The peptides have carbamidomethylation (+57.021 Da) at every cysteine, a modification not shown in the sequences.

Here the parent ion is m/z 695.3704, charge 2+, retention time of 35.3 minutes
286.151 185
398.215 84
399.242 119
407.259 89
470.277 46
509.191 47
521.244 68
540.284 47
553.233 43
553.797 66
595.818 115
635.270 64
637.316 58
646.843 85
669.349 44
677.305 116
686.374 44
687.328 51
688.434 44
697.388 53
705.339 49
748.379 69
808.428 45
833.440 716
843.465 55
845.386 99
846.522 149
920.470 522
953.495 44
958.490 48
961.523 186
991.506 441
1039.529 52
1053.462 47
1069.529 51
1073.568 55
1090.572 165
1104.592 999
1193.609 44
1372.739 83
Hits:
1. VWLASPEAEFLK (prob. 0.90)
Monoisotopic mass: 1388.7340 Da
Bonds covered: 5 of 11
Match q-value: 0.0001
Protein's organism: Periconia digitata
Specificity: one end was not made by the enzyme
Stretches of unproven order: V1-W2, P6-E9, F10-K12
Matched peaks:
mz,ion
286.15,b2
399.24,b3
407.26,y3
470.28,b4
637.32,y11-NH3^2+
686.37,parent-H2O^2+
833.44,y7
920.47,y8
991.51,y9
1104.59,y10

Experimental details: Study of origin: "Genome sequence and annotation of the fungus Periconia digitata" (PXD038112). The sample material stems from Periconia digitata. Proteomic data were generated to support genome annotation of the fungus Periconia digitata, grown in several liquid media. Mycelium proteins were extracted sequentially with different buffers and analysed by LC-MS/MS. Experimental condition: strain: Y3 (CNCM I-4278); material: mycelium. Proteolysis: trypsin. Instrument for these spectra: timsTOF Pro.